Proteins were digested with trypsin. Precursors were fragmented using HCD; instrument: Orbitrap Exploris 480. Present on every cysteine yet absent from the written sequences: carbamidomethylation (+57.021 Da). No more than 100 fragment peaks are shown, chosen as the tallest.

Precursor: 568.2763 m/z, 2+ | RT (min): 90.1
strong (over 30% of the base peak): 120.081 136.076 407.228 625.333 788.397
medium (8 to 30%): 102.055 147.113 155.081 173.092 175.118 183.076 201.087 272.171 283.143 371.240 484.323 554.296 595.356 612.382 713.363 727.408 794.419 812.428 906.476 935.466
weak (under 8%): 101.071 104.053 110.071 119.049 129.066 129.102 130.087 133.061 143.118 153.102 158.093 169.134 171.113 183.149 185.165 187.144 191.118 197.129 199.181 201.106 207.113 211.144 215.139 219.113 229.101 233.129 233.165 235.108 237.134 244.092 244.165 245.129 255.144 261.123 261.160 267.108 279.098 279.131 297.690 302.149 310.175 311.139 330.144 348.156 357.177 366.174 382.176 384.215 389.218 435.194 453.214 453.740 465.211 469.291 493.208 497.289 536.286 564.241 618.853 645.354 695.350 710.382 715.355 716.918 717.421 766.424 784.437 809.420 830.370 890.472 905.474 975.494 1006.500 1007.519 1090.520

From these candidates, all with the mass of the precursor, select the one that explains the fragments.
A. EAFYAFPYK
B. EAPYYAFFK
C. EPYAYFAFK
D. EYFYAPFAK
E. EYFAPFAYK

EAFYAFPYK (A).

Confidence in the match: 0.99
Marked peaks:
136.076: Y immonium
120.081: F immonium
407.228: y3
625.333: y5
788.397: y6
554.296: y4
173.092: a2
201.087: b2
935.466: y7
283.143: int FY-28
147.113: y1
183.076: b2-18
102.055: a1
233.129: int PY-28
129.102: y1-18
261.123: int PY
493.208: b4-18
310.175: y2
330.144: b3-18
382.176: int AFY
564.241: b5-18
311.139: int FY
235.108: int YA
348.156: b3
191.118: int AF-28
130.087: y1-17
207.113: int YA-28
453.214: int AFYA
389.218: y3-18
245.129: int FP
536.286: y4-18
219.113: int AF
1006.500: y8
Probable co-eluting peptide: LFVHESVYDQLVPR, charge 3, m/z 567.97; its peaks: y1 175.118, b2 261.160, y2 272.171, y3 371.240, y4 484.323, b4 497.289, y5 612.382, b6 713.363, y6 727.408, b7 812.428, y7 890.472, b8 975.494, b9 1090.520